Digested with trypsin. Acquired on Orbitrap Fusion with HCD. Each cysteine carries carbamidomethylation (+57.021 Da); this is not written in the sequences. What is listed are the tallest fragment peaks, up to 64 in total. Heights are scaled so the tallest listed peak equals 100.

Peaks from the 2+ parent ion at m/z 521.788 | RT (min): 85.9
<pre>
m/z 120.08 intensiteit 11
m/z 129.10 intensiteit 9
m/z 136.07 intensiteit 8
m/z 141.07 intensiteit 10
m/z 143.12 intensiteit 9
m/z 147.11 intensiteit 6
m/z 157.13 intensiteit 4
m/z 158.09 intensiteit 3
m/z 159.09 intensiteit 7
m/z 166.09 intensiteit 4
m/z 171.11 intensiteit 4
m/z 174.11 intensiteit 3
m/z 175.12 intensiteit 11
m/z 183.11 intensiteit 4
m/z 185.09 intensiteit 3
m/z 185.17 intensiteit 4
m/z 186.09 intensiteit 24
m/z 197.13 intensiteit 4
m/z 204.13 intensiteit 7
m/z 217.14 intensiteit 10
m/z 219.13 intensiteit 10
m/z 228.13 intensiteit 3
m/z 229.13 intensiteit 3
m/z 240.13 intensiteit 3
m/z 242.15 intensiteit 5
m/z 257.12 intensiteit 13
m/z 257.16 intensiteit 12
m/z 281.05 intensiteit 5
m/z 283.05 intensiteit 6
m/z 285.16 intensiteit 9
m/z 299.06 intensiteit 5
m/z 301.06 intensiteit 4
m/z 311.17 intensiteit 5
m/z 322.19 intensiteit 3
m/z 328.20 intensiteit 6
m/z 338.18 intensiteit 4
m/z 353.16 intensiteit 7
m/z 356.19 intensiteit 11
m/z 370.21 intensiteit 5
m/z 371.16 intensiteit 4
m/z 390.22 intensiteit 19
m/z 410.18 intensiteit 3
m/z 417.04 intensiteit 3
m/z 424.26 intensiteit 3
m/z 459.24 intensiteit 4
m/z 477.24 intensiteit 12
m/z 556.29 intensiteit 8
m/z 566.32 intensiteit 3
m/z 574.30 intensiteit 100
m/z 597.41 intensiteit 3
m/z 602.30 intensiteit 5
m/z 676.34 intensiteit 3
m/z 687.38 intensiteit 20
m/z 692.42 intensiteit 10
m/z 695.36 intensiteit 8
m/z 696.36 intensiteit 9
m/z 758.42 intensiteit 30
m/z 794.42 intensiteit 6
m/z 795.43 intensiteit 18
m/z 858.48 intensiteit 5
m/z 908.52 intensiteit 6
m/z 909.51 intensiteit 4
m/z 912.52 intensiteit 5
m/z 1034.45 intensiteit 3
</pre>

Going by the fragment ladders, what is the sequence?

The precursor ion at m/z 521.788 carries charge 2+, so its neutral mass is 1041.561 Da.

y ladder, read from the C-terminal end, beginning with water plus a proton (19.018):
y1 147.11: +128.09 = K
y2 204.13: +57.02 = G
y3 390.22: +186.09 = W
y4 477.24: +87.02 = S
y5 574.30: +97.06 = P
y6 687.38: +113.08 = L/I
y7 758.42: +71.04 = A
How far from the last y ion to MH+? 284.15 = tentatively Q + R, order unknown

b ions, from the N-terminus, starting at a proton (1.007):
b ion 186.09: +185.08 = tentatively A + N, or G + Q, order unknown
b ion 285.16: +99.07 = V
b ion 356.19: +71.03 = A

Result: [185.08]VALPSWGK, incomplete where a mass is shown. I and L are not distinguished.

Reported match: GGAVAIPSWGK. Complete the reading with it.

Gap 185.08 -> GGA (185.080)
Peptide mass: 1041.561 Da (calculated).

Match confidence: 0.99
Fragment annotation:
147.11 → y1
204.13 → y2
390.22 → y3
477.24 → y4
574.30 → y5
687.38 → y6
758.42 → y7
186.09 → b3
285.16 → b4
356.19 → b5
129.10 → y1-H2O
459.24 → y4-H2O
556.29 → y5-H2O
338.18 → b5-H2O
158.09 → a3
328.20 → a5
143.12 → internal AV-CO
171.11 → internal AV
185.09 → internal PS
228.13 → internal GAV
242.15 → internal AVA
159.09 → imm(W)